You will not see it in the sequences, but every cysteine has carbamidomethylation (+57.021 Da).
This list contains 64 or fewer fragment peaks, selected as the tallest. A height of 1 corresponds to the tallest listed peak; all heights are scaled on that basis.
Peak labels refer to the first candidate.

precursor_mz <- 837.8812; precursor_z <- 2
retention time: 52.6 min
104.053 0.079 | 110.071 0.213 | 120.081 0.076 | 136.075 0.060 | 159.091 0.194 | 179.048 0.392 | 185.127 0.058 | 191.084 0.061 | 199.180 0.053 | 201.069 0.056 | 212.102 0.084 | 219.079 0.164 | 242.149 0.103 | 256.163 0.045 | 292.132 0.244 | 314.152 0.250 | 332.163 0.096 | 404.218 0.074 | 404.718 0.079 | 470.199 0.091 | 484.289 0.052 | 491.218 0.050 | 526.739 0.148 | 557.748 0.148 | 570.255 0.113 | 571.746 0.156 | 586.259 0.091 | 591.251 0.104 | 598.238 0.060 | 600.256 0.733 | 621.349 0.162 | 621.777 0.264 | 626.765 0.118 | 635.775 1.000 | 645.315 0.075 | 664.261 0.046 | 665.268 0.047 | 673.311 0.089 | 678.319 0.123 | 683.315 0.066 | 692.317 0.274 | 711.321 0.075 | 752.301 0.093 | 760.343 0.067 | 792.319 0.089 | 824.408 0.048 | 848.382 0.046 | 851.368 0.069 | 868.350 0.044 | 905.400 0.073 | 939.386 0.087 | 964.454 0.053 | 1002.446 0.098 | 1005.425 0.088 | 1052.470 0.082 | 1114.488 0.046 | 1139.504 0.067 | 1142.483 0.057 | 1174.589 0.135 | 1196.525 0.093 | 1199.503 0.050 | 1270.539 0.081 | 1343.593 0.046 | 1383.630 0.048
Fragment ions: 179.048 = y1 +C; 292.132 = y2 +I; 1002.446 = y10; 1139.504 = y11 +H; 570.255 = y11++; 1196.525 = y12 +G; 1343.593 = y13 +F; 219.079 = b2 +MS; 332.163 = b3 +I; 673.311 = b6 +FGH; 760.343 = b7 +S; 1005.425 = b10 +MGG; 1142.483 = b11 +H; 571.746 = b11++; 1199.503 = b12 +G; 600.256 = b12++; 1270.539 = b13 +A; 635.775 = b13++; 1383.630 = b14 +L; 692.317 = b14++; 201.069 = b2-H2O; 314.152 = b3-H2O; 591.251 = b12-H2O++; 626.765 = b13-H2O++; 683.315 = b14-H2O++; 191.084 = a2; 645.315 = a6; 1114.488 = a11; 185.127 = internal-AL; 242.149 = internal-GAL; 104.053 = imm M; 110.071 = imm H; 120.081 = imm F
Proposed sequence: MSIFGHSMGGHGALIC (confidence 0.99)
Molecular formula: C71H111N21O20S3; Mass error: +0.1 ppm; Cleavages seen: 12 of 15; From protein: S-formylglutathione hydrolase (ESD, P10768); Protein positions: 143-158; Neutral mass: 1673.748 Da; Residues whose order the peaks leave open: M1-S2, M8-G10

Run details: Sample species: Homo sapiens. The sample: strain: HEK293; material: cells; extract: total proteome; method: SILAC labelling; fraction: 05. Acquired with HCD fragmentation.